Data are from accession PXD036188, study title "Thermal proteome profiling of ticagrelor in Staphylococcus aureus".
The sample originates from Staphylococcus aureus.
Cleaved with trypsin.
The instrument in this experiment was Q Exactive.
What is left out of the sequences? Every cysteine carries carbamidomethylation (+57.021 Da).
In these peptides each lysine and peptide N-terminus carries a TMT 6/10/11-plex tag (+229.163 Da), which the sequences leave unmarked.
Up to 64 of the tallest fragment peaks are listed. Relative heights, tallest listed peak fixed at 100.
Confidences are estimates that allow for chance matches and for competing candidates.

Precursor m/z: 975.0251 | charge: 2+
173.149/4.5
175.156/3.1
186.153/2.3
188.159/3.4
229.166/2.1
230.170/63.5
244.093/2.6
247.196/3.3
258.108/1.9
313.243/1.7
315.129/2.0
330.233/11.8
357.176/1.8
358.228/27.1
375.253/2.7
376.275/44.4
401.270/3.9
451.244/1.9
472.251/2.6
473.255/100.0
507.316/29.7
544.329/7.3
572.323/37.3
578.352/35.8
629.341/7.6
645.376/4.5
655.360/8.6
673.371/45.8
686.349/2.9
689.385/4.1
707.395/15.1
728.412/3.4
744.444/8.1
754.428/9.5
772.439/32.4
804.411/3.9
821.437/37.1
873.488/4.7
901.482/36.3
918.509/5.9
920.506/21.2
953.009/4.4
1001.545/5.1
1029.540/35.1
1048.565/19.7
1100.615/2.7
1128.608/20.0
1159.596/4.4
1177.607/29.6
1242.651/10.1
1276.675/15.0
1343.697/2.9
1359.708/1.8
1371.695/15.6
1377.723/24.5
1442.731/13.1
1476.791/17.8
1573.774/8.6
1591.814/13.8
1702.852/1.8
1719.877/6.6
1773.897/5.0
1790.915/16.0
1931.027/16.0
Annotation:
376.275	y_1 +K
507.316	y_2 +M
578.352	y_3 +A
707.395	y_4 +E
821.437	y_5 +N
920.506	y_6 +V
1048.565	y_7 +Q
1177.607	y_8 +E
1276.675	y_9 +V
1377.723	y_10 +T
1476.791	y_11 +V
1591.814	y_12 +D
358.228	b_1 +Q
473.255	b_2 +D
572.323	b_3 +V
673.371	b_4 +T
772.439	b_5 +V
901.482	b_6 +E
1029.540	b_7 +Q
1128.608	b_8 +V
1242.651	b_9 +N
1371.695	b_10 +E
1442.731	b_11 +A
1573.774	b_12 +M
689.385	y_4-H2O
804.411	y_5-NH3
1159.596	y_8-H2O
1359.708	y_10-H2O
655.360	b_4-H2O
754.428	b_5-H2O
330.233	a_1
544.329	a_3
645.376	a_4
744.444	a_5
873.488	a_6
1001.545	a_7
1100.615	a_8
1343.697	a_10
244.093	internal NE
258.108	internal EQ
315.129	internal NEA
357.176	internal VEQ
230.170	cleaved tag
Suggested sequence: QDVTVEQVNEAMK
Estimated confidence: 0.99
Modifications: only the fixed ones
Calculated mass: 1948.0341 Da
Error: +0.8 ppm
Intensity explained: 89%
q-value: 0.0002
Neutral mass: 1948.036 Da